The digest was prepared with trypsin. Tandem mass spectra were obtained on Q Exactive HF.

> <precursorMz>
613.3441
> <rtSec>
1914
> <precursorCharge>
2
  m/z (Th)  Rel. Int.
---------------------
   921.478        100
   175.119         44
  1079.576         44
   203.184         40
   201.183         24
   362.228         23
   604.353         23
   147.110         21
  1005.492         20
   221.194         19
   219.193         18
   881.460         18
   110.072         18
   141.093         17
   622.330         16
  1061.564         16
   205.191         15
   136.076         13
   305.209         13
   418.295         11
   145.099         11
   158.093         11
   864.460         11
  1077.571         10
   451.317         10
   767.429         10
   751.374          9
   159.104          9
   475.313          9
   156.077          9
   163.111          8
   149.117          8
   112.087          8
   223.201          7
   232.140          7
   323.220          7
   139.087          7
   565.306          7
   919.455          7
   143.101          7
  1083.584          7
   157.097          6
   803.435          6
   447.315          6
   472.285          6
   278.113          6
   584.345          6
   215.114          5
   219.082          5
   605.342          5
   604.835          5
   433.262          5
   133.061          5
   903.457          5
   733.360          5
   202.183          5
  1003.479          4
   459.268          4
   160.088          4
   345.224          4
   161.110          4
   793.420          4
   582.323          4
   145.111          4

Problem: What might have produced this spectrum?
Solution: {"(itraq8)-GLEYNIGR": "near certain, 99%"}

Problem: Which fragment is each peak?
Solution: 112.087 R-NH3 immonium, 136.076 Y immonium, 158.093 y1-NH3, 175.119 y1, 215.114 y2-NH3, 232.140 y2, 345.224 y3, 362.228 b1, 447.315 a2, 459.268 y4, 475.313 b2, 604.353 b3, 604.835 precursor-NH3++, 605.342 precursor-NH3++ isotope, 622.330 y5, 733.360 y6-H2O, 751.374 y6, 767.429 b4, 864.460 y7, 881.460 b5

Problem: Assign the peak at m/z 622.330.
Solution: m/z 622.330 represents y5, namely the last 5 residues (YNIGR), charge 1+.

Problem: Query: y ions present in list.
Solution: y1, y2, y3, y4, y5, y6 and y7.